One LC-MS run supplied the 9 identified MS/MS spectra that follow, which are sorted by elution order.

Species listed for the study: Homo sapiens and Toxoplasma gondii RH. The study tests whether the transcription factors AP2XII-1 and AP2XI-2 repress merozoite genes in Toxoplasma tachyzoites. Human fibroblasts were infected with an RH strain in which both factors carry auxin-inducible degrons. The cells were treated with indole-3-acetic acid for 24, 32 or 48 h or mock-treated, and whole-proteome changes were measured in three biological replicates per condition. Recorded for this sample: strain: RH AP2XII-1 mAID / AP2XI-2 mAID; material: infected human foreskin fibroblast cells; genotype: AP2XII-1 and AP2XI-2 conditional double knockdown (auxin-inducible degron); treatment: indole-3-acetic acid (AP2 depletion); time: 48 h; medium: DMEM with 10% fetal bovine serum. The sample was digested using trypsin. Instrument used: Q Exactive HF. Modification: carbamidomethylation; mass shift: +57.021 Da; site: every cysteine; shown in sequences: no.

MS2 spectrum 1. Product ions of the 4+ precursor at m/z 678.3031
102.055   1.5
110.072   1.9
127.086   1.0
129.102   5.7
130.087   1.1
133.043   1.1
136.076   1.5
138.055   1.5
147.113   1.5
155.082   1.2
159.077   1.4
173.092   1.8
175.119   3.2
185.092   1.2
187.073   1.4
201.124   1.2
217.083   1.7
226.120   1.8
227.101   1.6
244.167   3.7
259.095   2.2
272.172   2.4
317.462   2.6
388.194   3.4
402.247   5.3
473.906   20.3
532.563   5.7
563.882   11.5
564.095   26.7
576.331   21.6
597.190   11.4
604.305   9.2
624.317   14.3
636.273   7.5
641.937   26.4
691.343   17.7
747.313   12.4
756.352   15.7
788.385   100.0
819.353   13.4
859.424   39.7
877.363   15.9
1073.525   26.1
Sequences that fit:
  SGSRPLSSSVDGCHENHDPSSDGVAR (confidence 90%)
Mods: only the fixed ones | Calculated mass: 2709.1797 Da | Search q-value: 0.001 | Species: Toxoplasma gondii | Measured neutral mass: 2709.183 Da
Annotation: 102.055 [imm(E)], 110.072 [imm(H)], 133.043 [imm(C(cam))], 175.119 [y1], 185.092 [internal PS], 201.124 [internal LS], 388.194 [b4], 402.247 [y4], 604.305 [y6], 691.343 [y7], 788.385 [y8], 819.353 [y15^2+], 859.424 [b9], 1073.525 [b11]

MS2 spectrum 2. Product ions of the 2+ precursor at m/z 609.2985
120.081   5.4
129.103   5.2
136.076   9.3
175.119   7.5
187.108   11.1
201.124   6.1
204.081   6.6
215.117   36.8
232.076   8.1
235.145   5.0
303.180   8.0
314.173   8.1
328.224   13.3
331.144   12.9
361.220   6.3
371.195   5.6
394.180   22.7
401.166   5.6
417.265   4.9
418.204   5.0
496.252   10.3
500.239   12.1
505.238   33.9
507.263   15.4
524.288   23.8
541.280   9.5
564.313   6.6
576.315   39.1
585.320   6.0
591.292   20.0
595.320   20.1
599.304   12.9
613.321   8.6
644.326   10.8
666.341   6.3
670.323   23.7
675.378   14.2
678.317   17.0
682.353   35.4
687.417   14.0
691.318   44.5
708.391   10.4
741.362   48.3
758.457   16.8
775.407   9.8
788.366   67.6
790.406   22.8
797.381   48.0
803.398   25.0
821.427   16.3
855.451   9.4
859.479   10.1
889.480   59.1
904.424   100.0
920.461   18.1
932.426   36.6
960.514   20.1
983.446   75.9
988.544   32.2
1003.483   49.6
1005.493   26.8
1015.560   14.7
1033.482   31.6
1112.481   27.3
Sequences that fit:
  DVVYAYLCSK (confidence 99%)
Mods: only the fixed ones | Calculated mass: 1216.5798 Da | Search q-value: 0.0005 | Species: Toxoplasma gondii | Measured neutral mass: 1216.582 Da
Annotation: 129.103 [y1-H2O], 136.076 [imm(Y)], 187.108 [a2], 314.173 [b3], 394.180 [y3], 507.263 [y4], 670.323 [y5], 741.362 [y6], 904.424 [y7], 1003.483 [y8]

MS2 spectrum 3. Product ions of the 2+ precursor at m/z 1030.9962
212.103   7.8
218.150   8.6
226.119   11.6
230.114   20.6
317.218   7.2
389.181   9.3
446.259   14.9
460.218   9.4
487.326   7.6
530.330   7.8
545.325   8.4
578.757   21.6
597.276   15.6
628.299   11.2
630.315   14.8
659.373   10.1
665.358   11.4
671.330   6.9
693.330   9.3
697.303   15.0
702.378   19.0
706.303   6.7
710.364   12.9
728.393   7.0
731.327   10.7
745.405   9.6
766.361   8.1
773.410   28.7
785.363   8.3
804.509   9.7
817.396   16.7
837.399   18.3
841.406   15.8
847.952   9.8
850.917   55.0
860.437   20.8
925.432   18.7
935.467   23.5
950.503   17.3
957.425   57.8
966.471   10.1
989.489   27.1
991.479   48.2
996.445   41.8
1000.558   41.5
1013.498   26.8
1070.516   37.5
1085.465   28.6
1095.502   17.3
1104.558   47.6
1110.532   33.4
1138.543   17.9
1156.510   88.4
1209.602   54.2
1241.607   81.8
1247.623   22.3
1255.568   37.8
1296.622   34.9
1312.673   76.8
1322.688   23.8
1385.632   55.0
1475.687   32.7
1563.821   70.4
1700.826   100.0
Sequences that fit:
  AASMPQYAHLMDEAVEVAK (confidence 99%)
Mods: none | Calculated mass: 2059.9707 Da | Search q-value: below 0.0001 | Measured neutral mass: 2059.978 Da
Annotation: 212.103 [b3-H2O], 218.150 [y2], 230.114 [b3], 317.218 [y3], 389.181 [internal PQY], 446.259 [y4], 460.218 [internal PQYA], 545.325 [y5], 597.276 [internal PQYAH], 710.364 [internal PQYAHL], 728.393 [y7-NH3], 731.327 [b7-H2O], 745.405 [y7], 850.917 [y15^2+], 860.437 [y8], 957.425 [b9], 991.479 [y9], 1070.516 [b10], 1104.558 [y10], 1241.607 [y11], 1312.673 [y12], 1700.826 [y15]

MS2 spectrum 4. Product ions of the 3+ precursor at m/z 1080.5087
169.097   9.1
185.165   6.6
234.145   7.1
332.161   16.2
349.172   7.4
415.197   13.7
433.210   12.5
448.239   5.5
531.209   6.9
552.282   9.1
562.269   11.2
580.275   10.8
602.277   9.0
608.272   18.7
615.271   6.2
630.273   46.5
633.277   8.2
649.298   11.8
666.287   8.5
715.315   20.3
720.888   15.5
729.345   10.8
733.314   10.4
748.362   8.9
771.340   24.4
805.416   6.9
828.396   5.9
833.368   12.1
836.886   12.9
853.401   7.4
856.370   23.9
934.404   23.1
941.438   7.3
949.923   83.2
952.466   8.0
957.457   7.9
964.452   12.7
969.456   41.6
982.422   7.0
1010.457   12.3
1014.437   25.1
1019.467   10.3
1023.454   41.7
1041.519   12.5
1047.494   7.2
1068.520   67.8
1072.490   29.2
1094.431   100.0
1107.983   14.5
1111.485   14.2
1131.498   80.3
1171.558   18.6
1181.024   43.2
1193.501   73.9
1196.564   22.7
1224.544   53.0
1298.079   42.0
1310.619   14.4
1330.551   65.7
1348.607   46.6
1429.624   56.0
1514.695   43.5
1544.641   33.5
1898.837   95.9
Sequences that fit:
  VLPAYTFSVSEFPEKDVHVCYYCVDSK (confidence 99%)
Mods: only the fixed ones | Calculated mass: 3238.4991 Da | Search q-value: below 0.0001 | Species: Toxoplasma gondii | Measured neutral mass: 3238.504 Da
Annotation: 169.097 [internal PA], 185.165 [a2], 234.145 [y2], 332.161 [internal PAY], 349.172 [y3], 433.210 [internal PAYT], 448.239 [y4], 580.275 [internal PAYTF], 608.272 [y5], 715.315 [y11^2+], 771.340 [y6], 836.886 [y13^2+], 934.404 [y7], 949.923 [y15^2+], 1014.437 [y16-H2O^2+], 1023.454 [y16^2+], 1094.431 [y8], 1131.498 [y18^2+], 1181.024 [y19^2+], 1193.501 [y9], 1224.544 [y20^2+], 1298.079 [y21^2+], 1330.551 [y10], 1348.607 [y22^2+], 1429.624 [y11], 1544.641 [y12], 1898.837 [y15]

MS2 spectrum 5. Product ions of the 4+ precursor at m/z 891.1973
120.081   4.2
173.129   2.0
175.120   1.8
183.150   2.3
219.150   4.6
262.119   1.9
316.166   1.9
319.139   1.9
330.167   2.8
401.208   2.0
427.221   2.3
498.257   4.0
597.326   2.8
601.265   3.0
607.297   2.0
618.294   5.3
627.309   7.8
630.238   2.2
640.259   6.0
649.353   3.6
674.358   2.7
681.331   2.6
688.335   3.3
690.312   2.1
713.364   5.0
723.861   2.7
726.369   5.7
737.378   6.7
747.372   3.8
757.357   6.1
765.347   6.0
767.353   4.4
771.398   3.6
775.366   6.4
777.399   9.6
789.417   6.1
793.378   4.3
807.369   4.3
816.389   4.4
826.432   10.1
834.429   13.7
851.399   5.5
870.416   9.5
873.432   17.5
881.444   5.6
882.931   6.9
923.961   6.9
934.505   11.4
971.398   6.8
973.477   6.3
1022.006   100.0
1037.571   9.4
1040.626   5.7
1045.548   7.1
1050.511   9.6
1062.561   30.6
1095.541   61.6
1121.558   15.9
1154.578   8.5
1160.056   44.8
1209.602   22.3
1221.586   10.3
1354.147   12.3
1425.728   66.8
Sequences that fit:
  FVSLEAPITDAVEFPYDNKPEHGAFLNSQGLR (confidence 90%)
Mods: none | Calculated mass: 3560.7576 Da | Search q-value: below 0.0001 | Species: Toxoplasma gondii | Measured neutral mass: 3560.760 Da
Annotation: 120.081 [imm(F)], 175.120 [y1], 219.150 [a2], 316.166 [b3-H2O], 330.167 [internal SLE], 427.221 [internal PITD], 498.257 [internal PITDA], 597.326 [internal PITDAV], 674.358 [y6], 713.364 [y13^2+], 726.369 [b7-H2O], 777.399 [y14^2+], 834.429 [y15^2+], 882.931 [y16-H2O^2+], 934.505 [y8], 973.477 [y17^2+], 1022.006 [y18^2+], 1045.548 [y10-NH3], 1062.561 [y10], 1095.541 [y19^2+], 1160.056 [y20^2+], 1209.602 [y21^2+], 1425.728 [y13]

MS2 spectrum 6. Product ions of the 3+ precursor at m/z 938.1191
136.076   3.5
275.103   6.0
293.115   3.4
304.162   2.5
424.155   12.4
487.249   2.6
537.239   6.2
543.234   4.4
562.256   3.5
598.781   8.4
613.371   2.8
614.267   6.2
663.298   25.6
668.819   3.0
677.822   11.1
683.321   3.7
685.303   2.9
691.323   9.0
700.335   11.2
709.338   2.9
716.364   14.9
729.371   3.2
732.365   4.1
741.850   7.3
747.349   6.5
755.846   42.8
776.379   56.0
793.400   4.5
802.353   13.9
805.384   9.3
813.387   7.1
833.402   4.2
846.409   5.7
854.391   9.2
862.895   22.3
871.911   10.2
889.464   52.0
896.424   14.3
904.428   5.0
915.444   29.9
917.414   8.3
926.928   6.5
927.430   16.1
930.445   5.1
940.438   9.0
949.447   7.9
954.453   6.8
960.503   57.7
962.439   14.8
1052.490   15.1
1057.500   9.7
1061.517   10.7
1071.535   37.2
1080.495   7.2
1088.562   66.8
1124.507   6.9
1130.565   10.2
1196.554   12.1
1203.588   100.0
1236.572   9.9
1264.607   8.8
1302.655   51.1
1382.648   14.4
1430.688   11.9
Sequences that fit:
  (+42.01)-SYMLQHLHSGWQVDQAILTEEER (confidence 99%)
Mods: acetylation on the N-terminus | Calculated mass: 2811.3286 Da | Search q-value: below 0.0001 | Species: Toxoplasma gondii | Measured neutral mass: 2811.335 Da
Annotation: 136.076 [imm(Y)], 275.103 [b2-H2O], 293.115 [b2], 304.162 [y2], 424.155 [b3], 537.239 [b4], 598.781 [b10^2+], 663.298 [y5], 755.846 [b12^2+], 776.379 [y6], 802.353 [b6], 805.384 [b13^2+], 854.391 [b14-NH3^2+], 862.895 [b14^2+], 889.464 [y7], 915.444 [b7], 926.928 [b15^2+], 949.447 [y16^2+], 960.503 [y8], 962.439 [b16^2+], 1052.490 [b8], 1071.535 [y9-NH3], 1088.562 [y9], 1196.554 [b10], 1203.588 [y10], 1302.655 [y11], 1382.648 [b11]

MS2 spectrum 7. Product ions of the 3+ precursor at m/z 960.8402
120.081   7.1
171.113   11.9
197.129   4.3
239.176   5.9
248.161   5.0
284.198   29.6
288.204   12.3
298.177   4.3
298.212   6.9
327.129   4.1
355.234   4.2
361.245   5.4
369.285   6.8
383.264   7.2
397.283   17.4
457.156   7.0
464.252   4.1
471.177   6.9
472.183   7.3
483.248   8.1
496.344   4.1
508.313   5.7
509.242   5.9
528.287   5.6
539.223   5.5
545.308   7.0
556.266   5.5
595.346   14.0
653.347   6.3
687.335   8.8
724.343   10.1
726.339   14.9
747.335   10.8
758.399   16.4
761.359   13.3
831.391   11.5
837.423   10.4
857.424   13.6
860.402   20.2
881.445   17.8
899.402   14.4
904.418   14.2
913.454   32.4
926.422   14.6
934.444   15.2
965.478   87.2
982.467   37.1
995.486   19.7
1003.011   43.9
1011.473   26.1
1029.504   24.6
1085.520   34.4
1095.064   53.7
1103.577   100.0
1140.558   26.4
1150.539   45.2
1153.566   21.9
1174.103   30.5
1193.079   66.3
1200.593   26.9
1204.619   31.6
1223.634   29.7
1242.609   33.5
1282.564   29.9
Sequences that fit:
  VALLVAQQTMLNHEQTPTFYSFLTK (confidence 99%)
Mods: none | Calculated mass: 2879.4892 Da | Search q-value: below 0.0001 | Species: Toxoplasma gondii | Measured neutral mass: 2879.499 Da
Annotation: 120.081 [imm(F)], 171.113 [b2], 248.161 [y2], 284.198 [b3], 298.177 [y5^2+], 298.212 [internal ALL], 361.245 [y3], 369.285 [a4], 397.283 [b4], 496.344 [b5], 508.313 [y4], 509.242 [internal PTFY], 595.346 [y5], 758.399 [y6], 913.454 [y15^2+], 1029.504 [y17^2+], 1103.577 [y9], 1193.079 [y20^2+], 1204.619 [y10], 1242.609 [y21^2+]

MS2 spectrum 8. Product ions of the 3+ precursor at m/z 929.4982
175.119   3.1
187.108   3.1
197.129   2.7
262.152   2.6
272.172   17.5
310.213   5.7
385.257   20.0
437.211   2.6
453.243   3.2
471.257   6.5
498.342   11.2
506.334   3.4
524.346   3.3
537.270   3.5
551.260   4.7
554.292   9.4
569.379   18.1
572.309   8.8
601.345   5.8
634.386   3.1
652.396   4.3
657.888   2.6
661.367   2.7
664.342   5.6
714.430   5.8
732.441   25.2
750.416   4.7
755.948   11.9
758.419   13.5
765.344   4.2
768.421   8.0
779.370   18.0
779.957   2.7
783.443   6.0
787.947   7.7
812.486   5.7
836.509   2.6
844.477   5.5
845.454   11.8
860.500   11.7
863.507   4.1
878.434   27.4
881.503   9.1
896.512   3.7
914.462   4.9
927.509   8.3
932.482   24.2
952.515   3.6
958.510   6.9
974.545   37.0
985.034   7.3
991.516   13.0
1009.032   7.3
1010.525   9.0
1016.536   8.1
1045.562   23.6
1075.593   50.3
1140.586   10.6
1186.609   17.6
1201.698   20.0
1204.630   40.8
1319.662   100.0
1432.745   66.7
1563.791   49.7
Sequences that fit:
  SVVNATPVILTQMLDETNQYALLPR (confidence 99%)
Mods: none | Calculated mass: 2785.4684 Da | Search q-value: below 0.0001 | Species: Toxoplasma gondii | Measured neutral mass: 2785.473 Da
Annotation: 175.119 [y1], 187.108 [b2], 197.129 [internal PV], 272.172 [y2], 310.213 [internal PVI], 385.257 [y3], 453.243 [b5-H2O], 471.257 [b5], 498.342 [y4], 524.346 [internal PVILT], 554.292 [b6-H2O], 569.379 [y5], 572.309 [b6], 732.441 [y6], 750.416 [b8-H2O], 768.421 [b8], 860.500 [y7], 863.507 [b9-H2O], 974.545 [y8], 1075.593 [y9], 1204.630 [y10], 1319.662 [y11], 1432.745 [y12], 1563.791 [y13]

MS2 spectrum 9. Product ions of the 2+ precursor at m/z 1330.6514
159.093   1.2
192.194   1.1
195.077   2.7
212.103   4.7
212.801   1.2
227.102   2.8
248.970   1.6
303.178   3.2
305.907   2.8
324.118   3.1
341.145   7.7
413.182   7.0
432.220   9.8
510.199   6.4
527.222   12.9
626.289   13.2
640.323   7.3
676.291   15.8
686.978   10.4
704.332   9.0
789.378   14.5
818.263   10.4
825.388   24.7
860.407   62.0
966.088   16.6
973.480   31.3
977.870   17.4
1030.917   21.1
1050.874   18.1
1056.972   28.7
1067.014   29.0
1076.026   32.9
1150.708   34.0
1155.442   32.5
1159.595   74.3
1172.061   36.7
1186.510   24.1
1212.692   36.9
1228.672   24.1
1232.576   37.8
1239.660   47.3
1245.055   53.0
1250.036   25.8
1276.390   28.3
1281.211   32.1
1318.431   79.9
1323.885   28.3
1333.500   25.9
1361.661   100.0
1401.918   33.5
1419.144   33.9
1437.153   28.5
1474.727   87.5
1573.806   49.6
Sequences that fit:
  NPEWVQAFDVISDSVIAIEDEQR (confidence 99%)
Mods: none | Calculated mass: 2659.2766 Da | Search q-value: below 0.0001 | Species: Toxoplasma gondii | Measured neutral mass: 2659.288 Da
Annotation: 159.093 [imm(W)], 195.077 [b2-NH3], 212.103 [b2], 303.178 [y2], 324.118 [b3-NH3], 341.145 [b3], 413.182 [internal PEW], 432.220 [y3], 510.199 [b4-NH3], 527.222 [b4], 626.289 [b5], 676.291 [y5], 789.378 [y6], 825.388 [b7], 860.407 [y7], 973.480 [y8], 1159.595 [y10], 1361.661 [y12], 1474.727 [y13], 1573.806 [y14]